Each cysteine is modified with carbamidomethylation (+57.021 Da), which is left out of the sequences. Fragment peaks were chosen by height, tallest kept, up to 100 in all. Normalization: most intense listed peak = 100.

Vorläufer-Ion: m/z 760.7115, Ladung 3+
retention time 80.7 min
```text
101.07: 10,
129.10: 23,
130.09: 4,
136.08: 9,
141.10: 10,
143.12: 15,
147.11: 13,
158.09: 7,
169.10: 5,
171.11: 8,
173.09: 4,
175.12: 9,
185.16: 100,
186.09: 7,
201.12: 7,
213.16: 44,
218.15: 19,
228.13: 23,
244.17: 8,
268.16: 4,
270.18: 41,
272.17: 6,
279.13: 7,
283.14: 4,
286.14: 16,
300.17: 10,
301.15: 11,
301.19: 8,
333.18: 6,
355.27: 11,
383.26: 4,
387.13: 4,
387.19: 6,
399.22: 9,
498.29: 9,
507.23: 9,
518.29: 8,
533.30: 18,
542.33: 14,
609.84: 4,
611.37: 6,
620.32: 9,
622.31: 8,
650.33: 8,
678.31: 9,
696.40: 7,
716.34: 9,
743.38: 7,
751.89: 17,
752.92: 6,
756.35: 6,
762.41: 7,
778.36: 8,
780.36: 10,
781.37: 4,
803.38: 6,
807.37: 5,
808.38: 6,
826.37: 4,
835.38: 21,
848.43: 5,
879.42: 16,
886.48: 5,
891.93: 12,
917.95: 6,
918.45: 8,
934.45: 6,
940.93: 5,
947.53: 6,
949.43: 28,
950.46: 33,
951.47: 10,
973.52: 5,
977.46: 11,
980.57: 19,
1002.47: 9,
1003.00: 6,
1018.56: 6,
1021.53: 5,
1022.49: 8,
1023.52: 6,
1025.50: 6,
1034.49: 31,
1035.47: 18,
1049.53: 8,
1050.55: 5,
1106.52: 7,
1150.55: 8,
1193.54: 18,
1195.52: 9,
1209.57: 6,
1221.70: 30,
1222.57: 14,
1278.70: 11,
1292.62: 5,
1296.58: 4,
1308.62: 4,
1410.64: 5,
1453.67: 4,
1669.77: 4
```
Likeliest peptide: VIGIDLGTTNSCVAVM[Oxidation]DGKDAK, probability 0.99
PTMs: oxidation on M16; Molecular formula: C94H162N26O35S2; Stretches of unproven order: V1-I2, G7-T8, M16-D17, G18-K19
Assigned peaks:
m/z 129.10: y1-H2O
m/z 130.09: y1-NH3
m/z 143.12: internal IG-CO
m/z 147.11: y1
m/z 171.11: internal IG
m/z 185.16: a2
m/z 201.12: y2-NH3
m/z 213.16: b2
m/z 218.15: y2
m/z 270.18: b3
m/z 286.14: internal GID
m/z 301.15: internal DGK
m/z 333.18: y3
m/z 355.27: a4
m/z 383.26: b4
m/z 399.22: internal IGID
m/z 498.29: b5
m/z 518.29: y5
m/z 611.37: b6
m/z 756.35: y14^2+
m/z 780.36: y7
m/z 803.38: y16-CH4SO^2+
m/z 826.37: y16-H2O^2+
m/z 835.38: y16^2+
m/z 879.42: y8
m/z 891.93: y17^2+
m/z 940.93: y18-NH3^2+
m/z 949.43: y18^2+
m/z 950.46: y9
m/z 1025.50: y20-H2O^2+
m/z 1034.49: y20^2+
m/z 1049.53: y10
m/z 1209.57: y11
m/z 1296.58: y12
m/z 1410.64: y13
m/z 1669.77: y16

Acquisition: The enzyme used for digestion was trypsin. The instrument in this experiment was Orbitrap Exploris 480; ions were fragmented by HCD.